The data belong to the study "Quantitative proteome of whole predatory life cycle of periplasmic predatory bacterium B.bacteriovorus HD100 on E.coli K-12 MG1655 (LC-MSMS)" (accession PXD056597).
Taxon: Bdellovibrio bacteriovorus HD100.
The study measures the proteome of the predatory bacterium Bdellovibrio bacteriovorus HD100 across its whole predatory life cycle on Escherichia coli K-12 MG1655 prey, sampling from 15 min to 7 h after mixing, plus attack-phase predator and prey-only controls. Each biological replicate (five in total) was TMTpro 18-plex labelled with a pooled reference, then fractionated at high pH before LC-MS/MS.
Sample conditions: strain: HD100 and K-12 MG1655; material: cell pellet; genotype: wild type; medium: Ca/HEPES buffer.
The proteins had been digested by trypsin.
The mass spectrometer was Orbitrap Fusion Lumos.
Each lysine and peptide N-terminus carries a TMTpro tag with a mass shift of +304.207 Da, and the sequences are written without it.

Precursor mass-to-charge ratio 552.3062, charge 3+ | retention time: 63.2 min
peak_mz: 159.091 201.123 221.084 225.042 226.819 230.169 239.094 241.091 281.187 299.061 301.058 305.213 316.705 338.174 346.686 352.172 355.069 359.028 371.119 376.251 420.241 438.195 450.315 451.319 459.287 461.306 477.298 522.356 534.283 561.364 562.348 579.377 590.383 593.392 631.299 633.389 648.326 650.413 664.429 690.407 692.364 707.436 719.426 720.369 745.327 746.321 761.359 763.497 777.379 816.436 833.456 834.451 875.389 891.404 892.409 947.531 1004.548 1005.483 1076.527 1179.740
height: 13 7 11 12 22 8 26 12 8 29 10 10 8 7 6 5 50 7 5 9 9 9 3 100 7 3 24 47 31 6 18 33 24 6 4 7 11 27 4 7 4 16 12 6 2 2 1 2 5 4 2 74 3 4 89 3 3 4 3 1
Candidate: DNWGDLAQK
How sure: secure, 99%
Close rivals: none found
Modifications: only the fixed ones | Error: -0.2 ppm | Share of listed intensity explained: 41% | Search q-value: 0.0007 | From protein: FecR protein domain-containing protein (Bd2101, Q6MLB3) | Precursor neutral mass: 1653.897 Da | Order not shown by the fragments: W3-G4
Ions assigned: 451.319 y1 | 579.377 y2 | 650.413 y3 | 763.497 y4 | 420.241 b1 | 534.283 b2 | 777.379 b4 | 892.409 b5 | 1076.527 b7 | 561.364 y2-H2O | 562.348 y2-NH3 | 633.389 y3-NH3 | 875.389 b5-NH3 | 692.364 a3 | 159.091 immonium W | 305.213 cleaved tag
Likely also present: ATLEDLGQAK, 3+, precursor 551.99. Ions: 477.298 b2 | 522.356 y2 | 590.383 b3 | 707.436 y4 | 719.426 b4 | 834.451 b5 | 947.531 b6 | 1004.548 b7